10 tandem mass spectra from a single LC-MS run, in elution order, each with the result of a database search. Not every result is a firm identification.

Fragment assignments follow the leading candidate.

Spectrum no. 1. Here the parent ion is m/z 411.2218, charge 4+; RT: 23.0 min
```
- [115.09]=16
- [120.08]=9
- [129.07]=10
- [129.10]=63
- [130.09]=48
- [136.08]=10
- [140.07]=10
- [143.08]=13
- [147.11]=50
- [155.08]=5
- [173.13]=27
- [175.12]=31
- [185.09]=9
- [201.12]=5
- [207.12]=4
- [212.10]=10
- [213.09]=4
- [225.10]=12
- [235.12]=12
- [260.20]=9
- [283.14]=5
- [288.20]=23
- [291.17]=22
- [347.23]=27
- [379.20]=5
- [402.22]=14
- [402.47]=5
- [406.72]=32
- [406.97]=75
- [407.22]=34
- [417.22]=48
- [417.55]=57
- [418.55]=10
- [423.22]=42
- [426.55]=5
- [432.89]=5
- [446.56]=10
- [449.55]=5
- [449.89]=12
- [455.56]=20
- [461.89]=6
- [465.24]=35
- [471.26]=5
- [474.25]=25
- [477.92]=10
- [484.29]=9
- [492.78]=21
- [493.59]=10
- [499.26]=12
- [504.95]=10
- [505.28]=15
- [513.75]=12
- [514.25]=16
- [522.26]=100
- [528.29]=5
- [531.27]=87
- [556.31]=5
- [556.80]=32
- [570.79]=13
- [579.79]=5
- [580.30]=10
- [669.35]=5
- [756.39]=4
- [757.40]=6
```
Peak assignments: no ion series assigned
Potential peptides: not identified

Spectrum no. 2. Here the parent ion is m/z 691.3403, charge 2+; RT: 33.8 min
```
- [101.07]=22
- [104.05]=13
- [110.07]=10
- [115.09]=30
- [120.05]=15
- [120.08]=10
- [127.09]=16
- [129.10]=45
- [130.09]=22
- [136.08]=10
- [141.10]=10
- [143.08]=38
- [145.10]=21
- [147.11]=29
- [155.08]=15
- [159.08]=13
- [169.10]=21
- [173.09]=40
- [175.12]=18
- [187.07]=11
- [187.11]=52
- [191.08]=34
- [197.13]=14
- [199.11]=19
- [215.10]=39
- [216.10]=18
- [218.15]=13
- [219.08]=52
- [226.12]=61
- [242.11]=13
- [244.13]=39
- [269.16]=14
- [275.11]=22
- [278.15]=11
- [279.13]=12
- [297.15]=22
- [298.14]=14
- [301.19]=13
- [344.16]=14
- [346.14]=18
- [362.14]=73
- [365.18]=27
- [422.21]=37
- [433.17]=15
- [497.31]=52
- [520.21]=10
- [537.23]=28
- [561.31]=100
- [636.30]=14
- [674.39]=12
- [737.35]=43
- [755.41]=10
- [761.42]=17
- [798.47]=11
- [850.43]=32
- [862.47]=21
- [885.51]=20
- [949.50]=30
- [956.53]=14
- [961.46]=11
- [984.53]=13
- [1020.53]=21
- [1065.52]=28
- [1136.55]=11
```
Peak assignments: no ion series assigned
Potential peptides: no peptide assigned

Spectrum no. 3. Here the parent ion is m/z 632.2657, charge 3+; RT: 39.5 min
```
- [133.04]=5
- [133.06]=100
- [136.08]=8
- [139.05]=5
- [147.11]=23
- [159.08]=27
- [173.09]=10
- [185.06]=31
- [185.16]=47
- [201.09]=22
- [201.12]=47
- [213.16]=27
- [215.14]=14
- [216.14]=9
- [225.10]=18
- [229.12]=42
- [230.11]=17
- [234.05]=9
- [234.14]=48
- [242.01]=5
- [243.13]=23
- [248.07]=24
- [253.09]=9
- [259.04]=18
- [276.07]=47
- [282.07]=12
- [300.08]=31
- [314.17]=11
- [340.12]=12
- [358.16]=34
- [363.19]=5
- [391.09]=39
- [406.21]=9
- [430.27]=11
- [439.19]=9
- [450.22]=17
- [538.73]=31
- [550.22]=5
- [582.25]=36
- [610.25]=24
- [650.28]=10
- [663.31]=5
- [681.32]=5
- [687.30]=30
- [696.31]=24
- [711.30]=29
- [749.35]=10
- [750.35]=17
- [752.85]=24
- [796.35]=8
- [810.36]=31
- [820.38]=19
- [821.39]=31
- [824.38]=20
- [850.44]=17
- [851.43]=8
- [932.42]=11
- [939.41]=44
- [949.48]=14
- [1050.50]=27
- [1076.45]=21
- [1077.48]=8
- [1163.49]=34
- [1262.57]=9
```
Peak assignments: no ion series assigned
Potential peptides: unassigned

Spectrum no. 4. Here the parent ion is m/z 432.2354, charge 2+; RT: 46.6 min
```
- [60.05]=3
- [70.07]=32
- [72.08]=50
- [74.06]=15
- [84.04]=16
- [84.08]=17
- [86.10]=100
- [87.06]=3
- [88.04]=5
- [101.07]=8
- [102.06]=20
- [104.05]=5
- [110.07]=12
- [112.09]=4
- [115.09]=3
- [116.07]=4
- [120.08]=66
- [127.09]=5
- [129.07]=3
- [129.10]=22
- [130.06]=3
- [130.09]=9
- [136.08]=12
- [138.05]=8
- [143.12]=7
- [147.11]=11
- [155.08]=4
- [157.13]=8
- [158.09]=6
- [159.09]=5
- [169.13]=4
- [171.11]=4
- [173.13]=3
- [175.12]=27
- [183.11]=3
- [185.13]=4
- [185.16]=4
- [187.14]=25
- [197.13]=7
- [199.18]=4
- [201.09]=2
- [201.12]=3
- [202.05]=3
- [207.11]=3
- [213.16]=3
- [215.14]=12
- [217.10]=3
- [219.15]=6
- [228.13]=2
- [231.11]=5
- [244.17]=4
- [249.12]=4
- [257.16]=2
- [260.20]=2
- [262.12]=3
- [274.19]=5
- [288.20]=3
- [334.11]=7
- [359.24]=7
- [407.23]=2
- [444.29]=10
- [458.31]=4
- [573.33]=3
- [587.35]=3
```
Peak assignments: 175.12 y1 +R; 288.20 y2 +L; 359.24 y3 +A; 458.31 y4 +V; 587.35 y5 +E; 158.09 y1-NH3; 102.06 a1; 249.12 a2; 143.12 VA-CO internal; 157.13 AL-CO internal; 171.11 VA internal; 185.13 AL internal; 72.08 immonium V; 84.04 immonium E-H2O; 86.10 immonium L/I; 112.09 immonium R-NH3; 120.08 immonium F
Potential peptides:
1) EFEVALR, probability 0.80

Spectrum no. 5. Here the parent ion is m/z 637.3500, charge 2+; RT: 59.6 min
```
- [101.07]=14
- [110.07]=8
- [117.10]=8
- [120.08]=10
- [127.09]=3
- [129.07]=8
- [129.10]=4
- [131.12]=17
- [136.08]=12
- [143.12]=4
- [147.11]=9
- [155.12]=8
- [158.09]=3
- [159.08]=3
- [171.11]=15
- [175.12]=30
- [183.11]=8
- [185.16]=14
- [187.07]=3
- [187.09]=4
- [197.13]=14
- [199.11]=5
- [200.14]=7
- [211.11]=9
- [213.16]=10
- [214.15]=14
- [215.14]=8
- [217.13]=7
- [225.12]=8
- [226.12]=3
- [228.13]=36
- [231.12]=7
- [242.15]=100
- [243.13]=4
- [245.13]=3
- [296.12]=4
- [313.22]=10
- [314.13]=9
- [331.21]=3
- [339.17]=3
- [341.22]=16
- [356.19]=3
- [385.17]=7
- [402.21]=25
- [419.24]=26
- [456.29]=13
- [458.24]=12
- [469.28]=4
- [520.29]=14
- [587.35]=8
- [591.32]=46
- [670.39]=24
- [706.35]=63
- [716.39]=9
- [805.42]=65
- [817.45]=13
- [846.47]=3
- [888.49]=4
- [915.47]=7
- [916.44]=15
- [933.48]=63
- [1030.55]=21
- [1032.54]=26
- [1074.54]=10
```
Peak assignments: no ion series assigned
Potential peptides: no reliable match

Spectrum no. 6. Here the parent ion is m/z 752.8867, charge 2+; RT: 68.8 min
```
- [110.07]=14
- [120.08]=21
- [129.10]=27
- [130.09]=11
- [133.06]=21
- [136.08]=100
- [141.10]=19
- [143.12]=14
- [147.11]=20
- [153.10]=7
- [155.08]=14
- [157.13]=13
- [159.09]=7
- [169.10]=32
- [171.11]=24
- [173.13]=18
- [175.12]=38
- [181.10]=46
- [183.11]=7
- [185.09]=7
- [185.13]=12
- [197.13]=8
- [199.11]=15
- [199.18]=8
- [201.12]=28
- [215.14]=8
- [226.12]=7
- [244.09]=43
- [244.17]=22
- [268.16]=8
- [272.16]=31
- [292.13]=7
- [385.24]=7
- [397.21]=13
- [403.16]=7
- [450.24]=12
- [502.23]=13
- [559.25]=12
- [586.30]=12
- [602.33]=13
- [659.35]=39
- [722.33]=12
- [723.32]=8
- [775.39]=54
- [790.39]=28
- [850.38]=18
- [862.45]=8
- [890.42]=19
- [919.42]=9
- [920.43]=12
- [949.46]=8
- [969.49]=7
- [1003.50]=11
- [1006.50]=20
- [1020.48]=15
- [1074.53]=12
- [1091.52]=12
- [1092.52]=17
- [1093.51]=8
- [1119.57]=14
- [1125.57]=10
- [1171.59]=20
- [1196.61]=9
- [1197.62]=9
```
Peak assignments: no ion series assigned
Potential peptides: unassigned
Some peaks fit a peptide that may have been co-isolated: M[+15.9949]PSAVGYQPTLATEMGGLQER, charge 3, m/z 751.36; its peaks: 175.12 y1; 403.16 b4; 502.23 b5; 559.25 b6; 602.33 y5; 659.35 y6; 790.39 y7; 850.38 b8; 1020.48 y9; 1091.52 y10

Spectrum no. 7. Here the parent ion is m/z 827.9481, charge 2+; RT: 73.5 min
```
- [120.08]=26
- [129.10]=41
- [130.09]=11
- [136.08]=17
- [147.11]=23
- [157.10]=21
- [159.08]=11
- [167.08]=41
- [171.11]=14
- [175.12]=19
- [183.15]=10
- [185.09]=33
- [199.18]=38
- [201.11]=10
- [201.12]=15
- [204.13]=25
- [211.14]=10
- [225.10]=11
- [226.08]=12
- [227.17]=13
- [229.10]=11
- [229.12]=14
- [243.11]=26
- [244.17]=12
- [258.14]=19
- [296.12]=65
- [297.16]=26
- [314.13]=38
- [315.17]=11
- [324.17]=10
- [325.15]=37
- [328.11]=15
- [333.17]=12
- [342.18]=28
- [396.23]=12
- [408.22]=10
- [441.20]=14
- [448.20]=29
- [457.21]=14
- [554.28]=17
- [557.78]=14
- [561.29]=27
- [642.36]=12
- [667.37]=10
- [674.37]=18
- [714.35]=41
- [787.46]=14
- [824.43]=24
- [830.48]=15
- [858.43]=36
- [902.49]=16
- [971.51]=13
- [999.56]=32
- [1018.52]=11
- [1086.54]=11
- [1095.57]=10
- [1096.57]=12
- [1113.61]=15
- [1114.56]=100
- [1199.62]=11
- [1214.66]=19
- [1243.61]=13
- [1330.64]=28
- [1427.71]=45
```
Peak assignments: 175.12 y1 +R; 858.43 y8; 971.51 y9 +L; 1086.54 y10 +D; 1199.62 y11 +I; 1427.71 y13 +PM; 211.14 b2-NH3; 674.37 b13-H2O^2
Potential peptides:
1) KVPMIDLPLGATEDR, probability 0.90
PTMs: none

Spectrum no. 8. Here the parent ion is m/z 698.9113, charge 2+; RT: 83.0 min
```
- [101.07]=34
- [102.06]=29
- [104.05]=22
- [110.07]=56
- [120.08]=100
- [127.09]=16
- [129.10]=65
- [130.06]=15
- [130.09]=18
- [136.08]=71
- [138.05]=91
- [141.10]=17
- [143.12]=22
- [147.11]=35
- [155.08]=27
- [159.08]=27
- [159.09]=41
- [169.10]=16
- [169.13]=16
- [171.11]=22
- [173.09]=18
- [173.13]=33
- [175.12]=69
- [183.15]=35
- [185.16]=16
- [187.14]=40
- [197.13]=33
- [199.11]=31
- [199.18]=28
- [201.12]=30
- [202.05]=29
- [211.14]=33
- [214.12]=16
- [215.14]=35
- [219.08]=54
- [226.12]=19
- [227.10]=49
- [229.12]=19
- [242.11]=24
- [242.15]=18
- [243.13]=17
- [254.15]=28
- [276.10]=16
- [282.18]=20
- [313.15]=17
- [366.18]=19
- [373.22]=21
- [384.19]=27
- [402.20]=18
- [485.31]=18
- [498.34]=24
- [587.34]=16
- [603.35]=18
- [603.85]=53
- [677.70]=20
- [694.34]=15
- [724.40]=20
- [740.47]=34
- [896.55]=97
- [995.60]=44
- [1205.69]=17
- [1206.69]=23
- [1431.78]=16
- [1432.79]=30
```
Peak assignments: no ion series assigned
Potential peptides: none found

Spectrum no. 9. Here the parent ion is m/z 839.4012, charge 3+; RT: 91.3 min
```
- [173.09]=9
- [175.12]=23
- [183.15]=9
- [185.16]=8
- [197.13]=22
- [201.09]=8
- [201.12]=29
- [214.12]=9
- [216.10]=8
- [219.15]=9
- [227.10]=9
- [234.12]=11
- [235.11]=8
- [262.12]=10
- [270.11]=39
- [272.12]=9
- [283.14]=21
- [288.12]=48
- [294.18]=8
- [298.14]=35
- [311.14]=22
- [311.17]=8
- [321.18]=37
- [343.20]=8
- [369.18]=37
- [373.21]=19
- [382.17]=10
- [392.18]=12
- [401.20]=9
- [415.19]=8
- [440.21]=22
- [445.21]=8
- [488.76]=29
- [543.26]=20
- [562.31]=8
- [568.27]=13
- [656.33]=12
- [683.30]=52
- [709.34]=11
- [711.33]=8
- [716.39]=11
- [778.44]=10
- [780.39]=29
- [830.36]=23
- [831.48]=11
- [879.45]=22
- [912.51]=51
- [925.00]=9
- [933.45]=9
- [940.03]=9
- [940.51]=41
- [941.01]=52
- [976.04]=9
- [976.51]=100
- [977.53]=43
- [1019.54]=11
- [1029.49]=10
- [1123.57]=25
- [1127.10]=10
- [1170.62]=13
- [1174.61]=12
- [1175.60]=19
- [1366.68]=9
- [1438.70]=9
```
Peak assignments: no ion series assigned
Potential peptides: not identified

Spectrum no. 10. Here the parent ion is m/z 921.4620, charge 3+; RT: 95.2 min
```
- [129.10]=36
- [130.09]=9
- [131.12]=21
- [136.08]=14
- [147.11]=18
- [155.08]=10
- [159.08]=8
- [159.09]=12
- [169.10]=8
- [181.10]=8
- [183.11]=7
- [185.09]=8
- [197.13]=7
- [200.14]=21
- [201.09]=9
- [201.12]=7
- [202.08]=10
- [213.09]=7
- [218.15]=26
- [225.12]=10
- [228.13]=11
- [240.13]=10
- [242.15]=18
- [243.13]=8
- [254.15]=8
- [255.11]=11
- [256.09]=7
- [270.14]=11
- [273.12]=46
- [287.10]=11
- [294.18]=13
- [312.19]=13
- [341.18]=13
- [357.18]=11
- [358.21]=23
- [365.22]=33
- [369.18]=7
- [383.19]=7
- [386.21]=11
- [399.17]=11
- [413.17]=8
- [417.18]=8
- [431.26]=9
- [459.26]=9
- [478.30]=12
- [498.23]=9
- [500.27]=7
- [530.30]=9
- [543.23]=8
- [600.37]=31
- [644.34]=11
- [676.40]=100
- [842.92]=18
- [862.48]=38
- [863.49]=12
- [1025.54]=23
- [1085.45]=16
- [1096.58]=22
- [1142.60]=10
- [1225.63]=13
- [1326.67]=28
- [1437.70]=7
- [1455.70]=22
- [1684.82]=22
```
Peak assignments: no ion series assigned
Potential peptides: not identified
Some peaks fit a peptide that may have been co-isolated: ASNIETEAYWPTLFAK, charge 2, m/z 920.96; its peaks: 147.11 y1; 159.08 b2; 218.15 y2; 273.12 b3; 365.22 y3; 478.30 y4; 676.40 y6; 862.48 y7; 1025.54 y8; 1096.58 y9; 1225.63 y10; 1326.67 y11

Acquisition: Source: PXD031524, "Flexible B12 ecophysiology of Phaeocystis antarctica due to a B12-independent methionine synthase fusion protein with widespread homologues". Sample species: Phaeocystis antarctica. Enzymatic digestion was performed using trypsin. Spectrometer: Q Exactive.